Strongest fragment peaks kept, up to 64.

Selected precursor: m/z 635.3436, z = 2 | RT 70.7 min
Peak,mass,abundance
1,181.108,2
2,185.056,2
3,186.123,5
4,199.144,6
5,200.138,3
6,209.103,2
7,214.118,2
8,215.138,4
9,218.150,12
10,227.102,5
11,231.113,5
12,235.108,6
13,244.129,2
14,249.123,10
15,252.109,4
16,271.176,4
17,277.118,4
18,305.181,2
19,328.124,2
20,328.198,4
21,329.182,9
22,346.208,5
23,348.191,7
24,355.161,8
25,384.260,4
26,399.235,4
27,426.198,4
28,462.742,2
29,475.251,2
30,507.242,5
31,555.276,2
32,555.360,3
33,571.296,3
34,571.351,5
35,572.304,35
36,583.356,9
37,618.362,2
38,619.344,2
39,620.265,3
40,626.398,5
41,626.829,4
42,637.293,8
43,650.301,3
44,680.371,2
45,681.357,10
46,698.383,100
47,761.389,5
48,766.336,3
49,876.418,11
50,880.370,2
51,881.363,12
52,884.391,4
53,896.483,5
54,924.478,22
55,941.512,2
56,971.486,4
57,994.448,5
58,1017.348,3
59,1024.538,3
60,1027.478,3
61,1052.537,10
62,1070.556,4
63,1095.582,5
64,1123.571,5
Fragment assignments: {"y2": 218.150, "y3": 346.208, "y4": 475.251, "y5": 572.304, "b3": 399.235, "b5": 583.356, "b6": 698.383, "b8": 924.478, "b8²⁺": 462.742, "b9": 1052.537, "b10": 1123.571, "y2-H2O": 200.138, "y3-H2O": 328.198, "y3-NH3": 329.182, "y5-NH3": 555.276, "b6-H2O": 680.371, "b6-NH3": 681.357, "a5": 555.360, "a8": 896.483, "a9": 1024.538, "a10": 1095.582, "precursor-NH3²⁺": 626.829, "internal-PE": 227.102, "internal-PEQ": 355.161, "internal-PEQA": 426.198}
Best hit: RLEALDPEQAK (0.99)
Elemental formula: C54H92N16O19 | Theoretical neutral mass: 1268.6725 Da | Precursor mass error: +0.1 ppm | Explained intensity: 62% | Bonds covered: 7 of 10 | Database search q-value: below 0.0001 | Protein: tRNA dimethylallyltransferase (miaA, Q8KDS2) | Position in protein: 142-152 | Stretches of unproven order: R1-E3, A4-L5

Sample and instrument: The specimen is from Chlorobaculum tepidum TLS. Conditions of this sample: material: whole cell lysate; time: 20 hours post incubation. Protein digestion was performed with trypsin. Acquired with HCD fragmentation.